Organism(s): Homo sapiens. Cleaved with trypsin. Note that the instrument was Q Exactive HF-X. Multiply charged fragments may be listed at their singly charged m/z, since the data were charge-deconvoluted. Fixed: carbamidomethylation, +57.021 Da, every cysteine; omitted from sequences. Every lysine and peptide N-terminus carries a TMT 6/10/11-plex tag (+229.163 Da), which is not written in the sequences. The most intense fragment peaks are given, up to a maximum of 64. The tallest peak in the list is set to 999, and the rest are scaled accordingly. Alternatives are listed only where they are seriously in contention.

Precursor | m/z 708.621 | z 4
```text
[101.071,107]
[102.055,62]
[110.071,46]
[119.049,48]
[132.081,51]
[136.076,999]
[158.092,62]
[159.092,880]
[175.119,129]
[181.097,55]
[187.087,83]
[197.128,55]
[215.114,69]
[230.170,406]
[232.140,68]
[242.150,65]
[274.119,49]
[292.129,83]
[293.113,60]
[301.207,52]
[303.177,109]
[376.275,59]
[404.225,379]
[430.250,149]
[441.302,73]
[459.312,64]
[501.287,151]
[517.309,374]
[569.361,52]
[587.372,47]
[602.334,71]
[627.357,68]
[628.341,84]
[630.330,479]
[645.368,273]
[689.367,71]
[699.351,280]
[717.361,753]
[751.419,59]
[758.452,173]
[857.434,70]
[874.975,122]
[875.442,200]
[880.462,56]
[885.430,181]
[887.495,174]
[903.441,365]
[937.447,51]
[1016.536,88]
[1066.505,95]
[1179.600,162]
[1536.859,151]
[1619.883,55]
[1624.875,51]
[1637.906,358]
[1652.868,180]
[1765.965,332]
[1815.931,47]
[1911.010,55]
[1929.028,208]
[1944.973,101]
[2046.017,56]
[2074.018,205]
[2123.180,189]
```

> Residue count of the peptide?
It contains 20 residues.

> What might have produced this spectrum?
AEAESWYQTKYEELQITAGR [0.99]

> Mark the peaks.
101.071,Q immonium
102.055,E immonium
136.076,Y immonium
158.092,y1-NH3
159.092,W immonium
175.119,y1
215.114,y2-NH3
230.170,cleaved tag
232.140,y2
242.150,internal LQ
274.119,internal SW
292.129,internal YQ
293.113,internal YE
301.207,b1
303.177,y3
404.225,y4
430.250,b2
441.302,internal TK-H2O
459.312,internal TK
501.287,b3
517.309,y5
569.361,internal QTK-H2O
587.372,internal QTK
602.334,a4
627.357,y6-H2O
628.341,y6-NH3
630.330,b4
645.368,y6
689.367,a5
699.351,b5-H2O
717.361,b5
751.419,internal TKYE
758.452,y7
874.975,y13-NH3^2+
875.442,a6
885.430,b6-H2O
887.495,y8
903.441,b6
1016.536,y9
1066.505,b7
1179.600,y10
1536.859,y11
1619.883,y12-H2O
1624.875,a10
1637.906,y12
1652.868,b10
1765.965,y13
1815.931,b11
1911.010,y14-H2O
1929.028,y14
1944.973,b12
2046.017,a13
2074.018,b13

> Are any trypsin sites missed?
1 skipped, after K10.

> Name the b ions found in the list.
b1, b2, b3, b4, b5, b6, b7, b10, b11, b12 and b13.

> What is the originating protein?
Keratin, type II cytoskeletal 6B (KRT6B, P04259), residues 350 to 369.